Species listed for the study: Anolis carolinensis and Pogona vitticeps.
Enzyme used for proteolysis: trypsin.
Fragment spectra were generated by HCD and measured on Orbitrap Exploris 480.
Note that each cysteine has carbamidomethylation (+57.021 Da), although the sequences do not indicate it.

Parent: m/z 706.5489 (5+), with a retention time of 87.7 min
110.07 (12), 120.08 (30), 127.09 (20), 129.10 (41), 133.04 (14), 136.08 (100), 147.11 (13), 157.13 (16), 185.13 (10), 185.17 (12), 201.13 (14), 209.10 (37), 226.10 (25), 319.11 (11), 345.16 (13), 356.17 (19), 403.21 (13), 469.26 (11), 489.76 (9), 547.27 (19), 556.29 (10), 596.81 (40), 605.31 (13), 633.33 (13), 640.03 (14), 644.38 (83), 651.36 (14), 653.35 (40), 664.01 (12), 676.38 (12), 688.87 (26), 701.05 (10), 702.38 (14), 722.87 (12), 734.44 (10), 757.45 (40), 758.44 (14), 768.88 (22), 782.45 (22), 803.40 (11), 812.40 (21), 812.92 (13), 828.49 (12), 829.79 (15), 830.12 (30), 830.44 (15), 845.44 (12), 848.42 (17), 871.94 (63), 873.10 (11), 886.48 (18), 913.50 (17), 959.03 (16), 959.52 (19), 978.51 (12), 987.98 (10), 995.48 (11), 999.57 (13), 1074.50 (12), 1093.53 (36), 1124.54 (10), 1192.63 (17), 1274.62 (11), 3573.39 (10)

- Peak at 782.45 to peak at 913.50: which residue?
  Spacing 131.05 -> methionine (M), residue mass 131.04.

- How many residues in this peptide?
  Peptide length = 32 residues.

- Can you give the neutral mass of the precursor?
  3527.708 Da = 5 × (m/z − 1.00728).

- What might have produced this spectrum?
  AHFLSILMIGRSDADDYSCALVDDESVKTTAK
Confidence: 99%

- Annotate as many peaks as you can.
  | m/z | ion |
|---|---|
| 147.11 | y1 |
| 734.44 | y7 |
| 978.51 | y9 |
| 489.76 | y9²⁺ |
| 1093.53 | y10 |
| 547.27 | y10²⁺ |
| 596.81 | y11²⁺ |
| 653.35 | y12²⁺ |
| 688.87 | y13²⁺ |
| 768.88 | y14²⁺ |
| 812.40 | y15²⁺ |
| 209.10 | b2 |
| 356.17 | b3 |
| 469.26 | b4 |
| 556.29 | b5 |
| 782.45 | b7 |
| 913.50 | b8 |
| 871.94 | b16²⁺ |
| 129.10 | y1-H2O |
| 201.13 | y2-NH3 |
| 803.40 | y15-H2O²⁺ |
| 651.36 | b6-H2O |
| 987.98 | b18-H2O²⁺ |
| 157.13 | internal-AL-CO |
| 185.13 | internal-AL |
| 319.11 | internal-SCA |
| 345.16 | internal-CAL |
| 110.07 | imm. H |
| 120.08 | imm. F |
| 133.04 | imm. C(cam) |
| 136.08 | imm. Y |

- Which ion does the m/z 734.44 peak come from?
  m/z 734.44 is assigned as y7, that is, the last 7 residues (SVKTTAK), charge 1+.

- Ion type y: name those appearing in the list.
  y1, y7, y9, y10, y11, y12, y13, y14 and y15.

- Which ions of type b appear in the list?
  b2, b3, b4, b5, b7, b8 and b16.